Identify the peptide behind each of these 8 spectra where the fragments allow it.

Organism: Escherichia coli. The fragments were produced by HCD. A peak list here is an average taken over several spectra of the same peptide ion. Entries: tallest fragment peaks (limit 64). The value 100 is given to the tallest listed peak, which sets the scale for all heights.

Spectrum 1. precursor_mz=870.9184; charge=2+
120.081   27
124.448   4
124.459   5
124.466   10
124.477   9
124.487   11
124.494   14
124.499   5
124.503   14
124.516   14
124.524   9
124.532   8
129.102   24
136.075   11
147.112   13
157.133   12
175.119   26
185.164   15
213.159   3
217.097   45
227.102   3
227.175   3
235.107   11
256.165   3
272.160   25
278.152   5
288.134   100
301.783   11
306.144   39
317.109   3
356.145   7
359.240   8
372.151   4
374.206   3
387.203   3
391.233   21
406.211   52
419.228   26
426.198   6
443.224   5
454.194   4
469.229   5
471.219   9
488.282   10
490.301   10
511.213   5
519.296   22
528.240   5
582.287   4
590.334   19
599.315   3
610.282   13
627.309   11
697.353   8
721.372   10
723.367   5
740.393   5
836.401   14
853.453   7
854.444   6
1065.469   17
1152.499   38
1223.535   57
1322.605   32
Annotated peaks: y1 +K 147.112 | y2 +M 278.152 | y4 +GA 406.211 | y5 +I 519.296 | y6 +A 590.334 | y7 +M 721.372 | y8 +D 836.401 | y10 +ND 1065.469 | y11 +S 1152.499 | y12 +A 1223.535 | y13 +V 1322.605 | b2 +FS 235.107 | b3 +A 306.144 | b4 +L 419.228 | y1-18 129.102 | b2-18 217.097 | b3-18 288.134 | a4 391.233 | internal LV-28 185.164 | internal LV 213.159 | internal SAL 272.160 | internal SND 317.109 | immonium F 120.081
Proposed peptide: FSALVASNDDMAIGAMK
Assignment confidence: 0.99
Modified residues: none | Chemical formula: C74H121N19O25S2 | Explained intensity: 66% | Source protein: HTH-type transcriptional regulator AscG (ascG, P24242) | Protein positions: 241-257

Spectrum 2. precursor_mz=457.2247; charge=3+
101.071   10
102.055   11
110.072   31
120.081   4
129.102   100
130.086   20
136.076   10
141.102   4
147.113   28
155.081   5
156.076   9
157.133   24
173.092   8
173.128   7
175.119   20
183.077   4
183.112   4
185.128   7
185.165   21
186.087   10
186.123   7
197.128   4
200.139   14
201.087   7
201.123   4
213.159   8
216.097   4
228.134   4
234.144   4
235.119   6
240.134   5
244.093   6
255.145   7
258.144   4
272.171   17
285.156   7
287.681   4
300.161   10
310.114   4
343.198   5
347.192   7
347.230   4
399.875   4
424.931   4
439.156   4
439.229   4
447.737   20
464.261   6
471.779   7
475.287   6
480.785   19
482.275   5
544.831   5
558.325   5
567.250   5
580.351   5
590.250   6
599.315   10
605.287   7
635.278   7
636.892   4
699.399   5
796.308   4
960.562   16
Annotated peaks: y1 +K 147.113 | y3 +AE 347.192 | y4 +K 475.287 | y5^2 +V 287.681 | y10^3 399.875 | b3 +GDH 310.114 | b4 +E 439.156 | b7 +LN(deam)E 796.308 | y1-18 129.102 | y1-17 130.086 | y2-18 258.144 | y6-18^2 343.198 | immonium E 102.055 | immonium H 110.072
Proposed peptide: GDHELN(deam)EVKAEK
Assignment confidence: 0.99
Modified residues: deamidation on N6 | Chemical formula: C57H92N16O23 | Explained intensity: 37% | Source protein: Proline--tRNA ligase (proS, P16659) | Protein positions: 300-311

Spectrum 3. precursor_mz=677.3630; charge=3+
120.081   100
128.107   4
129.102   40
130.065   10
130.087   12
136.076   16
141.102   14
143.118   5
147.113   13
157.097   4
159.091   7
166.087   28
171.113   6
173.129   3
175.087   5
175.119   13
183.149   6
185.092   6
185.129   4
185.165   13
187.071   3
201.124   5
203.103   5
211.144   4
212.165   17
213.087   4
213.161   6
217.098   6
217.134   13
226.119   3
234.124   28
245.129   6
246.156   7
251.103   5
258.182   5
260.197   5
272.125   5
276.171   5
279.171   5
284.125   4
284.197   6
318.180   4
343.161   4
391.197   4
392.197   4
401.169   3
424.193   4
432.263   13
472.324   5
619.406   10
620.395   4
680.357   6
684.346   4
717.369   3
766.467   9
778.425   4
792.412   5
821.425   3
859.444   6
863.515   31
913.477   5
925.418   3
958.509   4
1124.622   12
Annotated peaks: y1 +F 166.087 | y2 +L 279.171 | b2 +FK 276.171 | b3 +D 391.197 | b15^2 792.412 | internal GAP 226.119 | internal EGP 284.125 | immonium F 120.081
Proposed peptide: FKDEGPILFIHTGGAPALF
Assignment confidence: 0.90
Modified residues: none | Chemical formula: C98H144N22O25 | Explained intensity: 25% | Source protein: D-cysteine desulfhydrase (dcyD, P76316) | Protein positions: 304-322

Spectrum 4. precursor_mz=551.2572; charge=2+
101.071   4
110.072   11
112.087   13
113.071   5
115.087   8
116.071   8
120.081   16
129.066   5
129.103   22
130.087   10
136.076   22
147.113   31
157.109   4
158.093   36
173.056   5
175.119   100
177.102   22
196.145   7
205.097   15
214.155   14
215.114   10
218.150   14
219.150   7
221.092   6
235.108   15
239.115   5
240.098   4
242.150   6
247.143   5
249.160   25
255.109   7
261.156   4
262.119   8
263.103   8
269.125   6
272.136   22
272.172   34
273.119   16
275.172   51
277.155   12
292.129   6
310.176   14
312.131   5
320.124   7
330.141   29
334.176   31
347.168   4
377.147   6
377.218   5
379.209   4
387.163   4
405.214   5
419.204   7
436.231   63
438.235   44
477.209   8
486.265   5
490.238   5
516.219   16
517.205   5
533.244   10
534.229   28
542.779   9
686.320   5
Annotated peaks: y1 +R 175.119 | y3 +FN 436.231 | y1-18 157.109 | y1-17 158.093 | y2-17 272.136 | y3-17 419.204 | y4-17 534.229 | b6-18 533.244 | internal GDF 320.124 | internal DFN 377.147 | immonium H 110.072 | immonium R-17 112.087 | immonium F 120.081
Proposed peptide: GHGLEGDFNR
Assignment confidence: 0.60

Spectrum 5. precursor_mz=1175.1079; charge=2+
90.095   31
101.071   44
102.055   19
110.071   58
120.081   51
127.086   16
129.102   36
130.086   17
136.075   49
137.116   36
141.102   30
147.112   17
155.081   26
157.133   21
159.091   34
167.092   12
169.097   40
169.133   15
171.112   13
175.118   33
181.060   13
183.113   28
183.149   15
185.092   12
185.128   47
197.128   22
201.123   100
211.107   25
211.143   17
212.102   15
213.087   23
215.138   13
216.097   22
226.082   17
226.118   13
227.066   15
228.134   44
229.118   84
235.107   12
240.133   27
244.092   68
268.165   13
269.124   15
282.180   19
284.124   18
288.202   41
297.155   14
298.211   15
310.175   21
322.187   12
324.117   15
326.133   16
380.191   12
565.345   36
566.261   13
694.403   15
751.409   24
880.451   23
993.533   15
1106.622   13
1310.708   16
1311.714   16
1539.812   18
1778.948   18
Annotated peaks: y1 +K 147.112 | y4 +RYV 565.345 | y6 +AD 751.409 | y7 +E 880.451 | y8 +I 993.533 | y9 +L 1106.622 | y11 +GF 1310.708 | y14 +GTA 1539.812 | y17 +PAA 1778.948 | b2 +EV 229.118 | y1-18 129.102 | y1-17 130.086 | b2-18 211.107 | b3-18 310.175 | a1 102.055 | a2 201.123 | internal PAA 240.133 | internal DPA 284.124 | internal PAAG 297.155 | immonium Q 101.071 | immonium F 120.081 | immonium Y 136.075 | y11 M+1 1311.714
Proposed peptide: EVVQDPAAGTAGFLIEADRYVK
Assignment confidence: 0.90
Modified residues: none | Chemical formula: C105H165N27O34 | Explained intensity: 43% | Source protein: Type I restriction enzyme EcoKI methylase subunit (hsdM, P08957) | Protein positions: 169-190

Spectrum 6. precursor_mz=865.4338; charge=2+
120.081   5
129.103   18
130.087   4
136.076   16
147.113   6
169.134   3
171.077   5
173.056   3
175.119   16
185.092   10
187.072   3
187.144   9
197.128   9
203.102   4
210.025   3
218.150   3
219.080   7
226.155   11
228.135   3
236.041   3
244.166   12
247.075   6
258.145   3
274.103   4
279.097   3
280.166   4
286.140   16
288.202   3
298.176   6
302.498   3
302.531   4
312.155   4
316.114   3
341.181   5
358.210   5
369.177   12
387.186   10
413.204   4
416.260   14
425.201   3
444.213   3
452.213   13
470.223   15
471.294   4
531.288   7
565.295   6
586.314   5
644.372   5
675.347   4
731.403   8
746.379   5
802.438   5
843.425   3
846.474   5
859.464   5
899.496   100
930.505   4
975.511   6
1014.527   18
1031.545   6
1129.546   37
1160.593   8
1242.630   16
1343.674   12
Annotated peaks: y1 +R 175.119 | y2 +I 288.202 | y3 +Q 416.260 | y4 +D 531.288 | y5 +L 644.372 | y6 +S 731.403 | y7 +A 802.438 | y8 +P 899.496 | y9 +D 1014.527 | y10 +D 1129.546 | y11 +I 1242.630 | y12 +T 1343.674 | b2 +GD 173.056 | b3 +L 286.140 | b4 +T 387.186 | b4-18 369.177 | b5-18 470.223 | a3 258.145 | internal TT-18 185.092 | internal TT 203.102 | internal SLDQ 444.213
Proposed peptide: GDLTTIDDPASLDQIR
Assignment confidence: 0.99
Modified residues: none | Chemical formula: C72H120N20O29 | Explained intensity: 56% | Source protein: Propionate--CoA ligase (prpE, P77495) | Protein positions: 608-623

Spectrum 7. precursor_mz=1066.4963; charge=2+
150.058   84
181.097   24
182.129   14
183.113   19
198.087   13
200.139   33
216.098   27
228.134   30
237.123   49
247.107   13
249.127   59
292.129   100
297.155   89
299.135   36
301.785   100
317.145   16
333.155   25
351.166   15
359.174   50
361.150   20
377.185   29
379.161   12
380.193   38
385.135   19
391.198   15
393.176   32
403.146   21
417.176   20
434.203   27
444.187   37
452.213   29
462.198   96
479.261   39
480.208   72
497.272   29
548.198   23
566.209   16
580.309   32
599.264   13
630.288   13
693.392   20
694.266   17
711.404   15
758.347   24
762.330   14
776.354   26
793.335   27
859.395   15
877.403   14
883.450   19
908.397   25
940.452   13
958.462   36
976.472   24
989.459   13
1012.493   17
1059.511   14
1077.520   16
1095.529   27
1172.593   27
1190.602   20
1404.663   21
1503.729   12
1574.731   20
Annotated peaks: y1 +M 150.058 | y2 +V 249.127 | y3 +Q 377.185 | b3 +GGT 216.098 | b4 +Y 379.161 | b5 +T 480.208 | b8 +PAQ 776.354 | b9 +T 877.403 | b10 +V 976.472 | b11 +T 1077.520 | b12 +L 1190.602 | y3-18 359.174 | b3-18 198.087 | b4-18 361.150 | b5-18 462.198 | b7-18 630.288 | b8-18 758.347 | b9-18 859.395 | b10-18 958.462 | b11-18 1059.511 | b12-18 1172.593 | b16-18 1574.731 | a4 351.166 | a5 452.213 | internal PAQ 297.155 | internal YQV 391.198 | internal TYQ 393.176 | internal GDET 403.146 | internal PAQTV 497.272
Proposed peptide: GGTYTPAQTVTLGDETYQVM
Assignment confidence: 0.99
Modified residues: none | Chemical formula: C92H142N22O34S | Explained intensity: 49% | Source protein: Inhibitor of vertebrate lysozyme (ivy, P0AD59) | Protein positions: 63-82

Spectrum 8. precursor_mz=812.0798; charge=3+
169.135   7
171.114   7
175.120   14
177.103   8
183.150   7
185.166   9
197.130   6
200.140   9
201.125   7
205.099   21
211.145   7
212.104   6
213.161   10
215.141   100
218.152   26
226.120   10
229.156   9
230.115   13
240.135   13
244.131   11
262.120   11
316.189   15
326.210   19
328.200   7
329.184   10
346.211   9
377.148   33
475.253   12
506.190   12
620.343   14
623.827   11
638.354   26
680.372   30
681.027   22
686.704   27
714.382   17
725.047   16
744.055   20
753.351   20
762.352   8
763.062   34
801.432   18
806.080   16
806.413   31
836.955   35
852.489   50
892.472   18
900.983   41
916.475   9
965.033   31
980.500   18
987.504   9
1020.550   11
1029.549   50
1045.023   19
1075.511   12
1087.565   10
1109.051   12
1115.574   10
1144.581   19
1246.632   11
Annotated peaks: y2 +AK 218.152 | y3 +Q 346.211 | y4 +E 475.253 | y10^2 623.827 | y11^2 +L 680.372 | y13^2 +LE 801.432 | y14^2 +A 836.955 | y15^2 +Q 900.983 | y16^2 +K 965.033 | y17^2 +E 1029.549 | y18^3 +N(deam) 725.047 | y19^2 +G 1115.574 | y19^3 744.055 | y20^3 +G 763.062 | b2 +FG 205.099 | b3 +G 262.120 | b4 +N(deam) 377.148 | b5 +E 506.190 | b7 +KQ 762.352 | b10 +ALE 1075.511 | b17^2 980.500 | b18^2 +E 1045.023 | b19^2 +Q 1109.051 | b20^2 +A 1144.581 | y2-18 200.140 | y2-17 201.125 | y3-18 328.200 | y3-17 329.184 | y15-17^2 892.472 | y17-18^2 1020.550 | a2 177.103 | p-18^3 806.080 | p-17^3 806.413 | internal LP-28 183.150 | internal LP 211.145
Proposed peptide: FGGN(deam)EKQALELPRELFEEQAK
Assignment confidence: 0.99
Modified residues: deamidation on N4 | Chemical formula: C108H168N28O36 | Explained intensity: 58% | Source protein: Trigger factor (tig, P0A850) | Protein positions: 322-342